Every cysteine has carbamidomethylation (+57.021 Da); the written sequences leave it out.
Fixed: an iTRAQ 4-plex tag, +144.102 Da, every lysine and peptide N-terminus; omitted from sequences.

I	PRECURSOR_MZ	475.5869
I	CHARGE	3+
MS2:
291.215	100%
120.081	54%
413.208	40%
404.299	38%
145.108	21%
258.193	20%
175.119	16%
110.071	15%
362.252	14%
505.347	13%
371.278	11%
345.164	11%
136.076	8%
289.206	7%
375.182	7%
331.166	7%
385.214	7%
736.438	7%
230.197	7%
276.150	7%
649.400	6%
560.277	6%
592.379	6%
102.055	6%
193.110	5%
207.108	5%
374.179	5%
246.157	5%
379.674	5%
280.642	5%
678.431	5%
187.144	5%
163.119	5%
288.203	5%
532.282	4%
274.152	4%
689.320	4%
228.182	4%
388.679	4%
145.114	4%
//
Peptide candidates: {"MHFESGSTLK": "near certain"}
Modifications: only the fixed ones
Chemical formula: C57[13C]6H101N15[15N]2O18S
Monoisotopic mass: 1423.7373 Da
Precursor error: +1.1 ppm
Share of listed intensity explained: 72%
Bond coverage: 9 of 9
Protein's organism: Mus musculus
Precursor neutral mass: 1423.739 Da
Order not fixed by the main ion series: none
Interpreted peaks:
291.215	y1
120.081	Imm-F
413.208	b2
404.299	y2
145.108	tag ion
110.071	Imm-H
505.347	y3
345.164	b4^2
385.214	a2
736.438	y6
276.150	b1
649.400	y5
560.277	b3
592.379	y4
102.055	Imm-E
207.108	b2^2
379.674	b5-18^2
280.642	b3^2
532.282	a3
689.320	b4
388.679	b5^2

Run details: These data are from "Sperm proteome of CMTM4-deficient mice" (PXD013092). The analysed material came from Mus musculus. Conditions of this sample: material: sperm; itraq mix: Cmtm4 knockout and wild type. The proteins had been digested by trypsin. Measurements were performed with Q Exactive as the instrument.